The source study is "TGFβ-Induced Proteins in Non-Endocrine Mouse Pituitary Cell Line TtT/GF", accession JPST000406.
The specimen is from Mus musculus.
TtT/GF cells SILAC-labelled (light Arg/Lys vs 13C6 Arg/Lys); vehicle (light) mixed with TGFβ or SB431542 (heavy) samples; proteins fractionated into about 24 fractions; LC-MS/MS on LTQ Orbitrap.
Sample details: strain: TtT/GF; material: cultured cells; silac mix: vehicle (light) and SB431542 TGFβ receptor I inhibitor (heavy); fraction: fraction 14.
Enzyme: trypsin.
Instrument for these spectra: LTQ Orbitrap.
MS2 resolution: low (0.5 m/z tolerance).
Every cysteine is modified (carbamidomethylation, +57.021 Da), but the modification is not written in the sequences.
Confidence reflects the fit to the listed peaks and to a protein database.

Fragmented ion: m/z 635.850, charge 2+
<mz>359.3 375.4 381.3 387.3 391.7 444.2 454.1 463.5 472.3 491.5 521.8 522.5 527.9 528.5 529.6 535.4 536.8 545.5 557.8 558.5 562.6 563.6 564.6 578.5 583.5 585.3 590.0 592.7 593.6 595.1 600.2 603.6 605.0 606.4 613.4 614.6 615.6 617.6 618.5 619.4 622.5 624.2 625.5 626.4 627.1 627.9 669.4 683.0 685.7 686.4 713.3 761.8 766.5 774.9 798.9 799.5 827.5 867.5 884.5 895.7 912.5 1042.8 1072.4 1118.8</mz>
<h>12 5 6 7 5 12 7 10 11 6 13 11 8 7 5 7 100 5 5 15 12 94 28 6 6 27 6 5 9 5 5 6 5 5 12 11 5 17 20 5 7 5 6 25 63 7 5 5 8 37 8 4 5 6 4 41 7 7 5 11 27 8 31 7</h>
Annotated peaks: y3 +SFK[Label:13C(6)] at 387.3, y4 +G at 444.2, y5 +N at 558.5, y6 +Q at 686.4, y7 +I at 799.5, y8 +L at 912.5, y9 +C at 1072.4, y9^2 at 536.8, b3 +VVC at 359.3, b4 +L at 472.3, b5 +I at 585.3, b6 +Q at 713.3, b7 +N at 827.5, b8 +G at 884.5, b10 +SF at 1118.8, y6-NH3 at 669.4, b4-H2O at 454.1, b8-NH3 at 867.5, precursor-H2O^2 at 627.1
Hits:
#1 VVCLIQNGSFK[Label:13C(6)] [very strong]
PTMs: a heavy SILAC label on K11
Chemical formula: C50[13C]6H93N15O16S
Calculated monoisotopic mass: 1269.6847 Da
Backbone bonds with an ion: 8 of 10
From protein: Signal recognition particle subunit SRP72 (Srp72, F8VQC1)